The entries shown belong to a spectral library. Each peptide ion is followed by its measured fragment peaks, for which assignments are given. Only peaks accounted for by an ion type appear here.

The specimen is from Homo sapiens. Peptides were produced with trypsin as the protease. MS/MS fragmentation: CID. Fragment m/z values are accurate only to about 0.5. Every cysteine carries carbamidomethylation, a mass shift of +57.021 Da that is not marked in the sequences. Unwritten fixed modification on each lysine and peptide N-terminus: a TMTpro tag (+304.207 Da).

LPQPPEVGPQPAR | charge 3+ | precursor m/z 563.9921
• [343.4,61] y3+
• [418.5,58] b1+
• [483.9,21] b6++
• [524.5,999] y10++
• [533.5,104] b7++
• [637.0,20] y12++
• [643.6,525] b3+
• [644.5,50] b3+ M+1
• [674.7,50] b10++
• [724.7,23] y7+
• [950.8,46] y9+
• [966.7,20] b6+
Assignment confidence: 99%

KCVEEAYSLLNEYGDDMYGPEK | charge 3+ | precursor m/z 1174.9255
• [451.4,130] y1+
• [663.5,127] b6++
• [677.5,264] y3+
• [734.6,714] y4+
• [735.6,77] y4+ M+1
• [745.0,250] b7++
• [788.6,311] b8++
• [845.2,327] b9++
• [897.7,382] y5+ or b2+
• [901.7,416] b10++
• [958.8,412] b11++
• [1018.0,79] y15++
• [1023.3,902] b12++
• [1028.8,261] y6+
• [1091.0,146] y16-H2O++
• [1096.0,89] b13-H2O++
• [1104.9,596] b13++
• [1125.9,115] b4+
• [1133.5,182] b14++
• [1143.8,195] y7+
• [1144.8,104] y7+ M+1
• [1190.7,211] b15++ or y18-H2O++
• [1248.4,682] b16++
• [1258.9,80] y8+
• [1313.8,500] y20++ or b17++
• [1315.9,415] y9+
• [1316.9,116] y9+ M+1
• [1326.0,108] b6+
• [1395.4,999] b18++
• [1423.9,442] b19++
• [1479.0,293] y10+
• [1480.1,79] y10+ M+1
• [1489.1,136] b7+
• [1490.1,75] b7+ M+1
• [1537.1,243] b21++
• [1608.1,114] y11+
• [1689.2,79] b9+
• [1722.2,250] y12+
• [1802.4,86] b10+
• [1835.2,74] y13+
Assignment confidence: 99%

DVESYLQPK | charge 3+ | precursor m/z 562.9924
• [274.9,281] y2++
• [339.0,46] y3++
• [441.0,322] b5-H2O++
• [450.1,182] b5++
• [451.5,102] y1+
• [452.5,18] y1+ M+1
• [501.4,24] b2-H2O+
• [506.4,452] b6++
• [548.5,999] y2+
• [549.5,244] y2+ M+1
• [570.5,163] b7++
• [619.2,53] b8++
• [648.5,27] b3+
• [659.6,31] y3-NH3+
• [660.6,14] y3-NH3+ M+1
• [676.6,71] y3+
• [677.6,23] y3+ M+1
• [735.6,50] b4+
• [736.6,22] b4+ M+1
• [898.6,240] b5+
• [899.6,122] b5+ M+1
• [1011.8,43] b6+
• [1012.8,30] b6+ M+1
• [1139.8,98] b7+
• [1140.8,68] b7+ M+1
Assignment confidence: 95%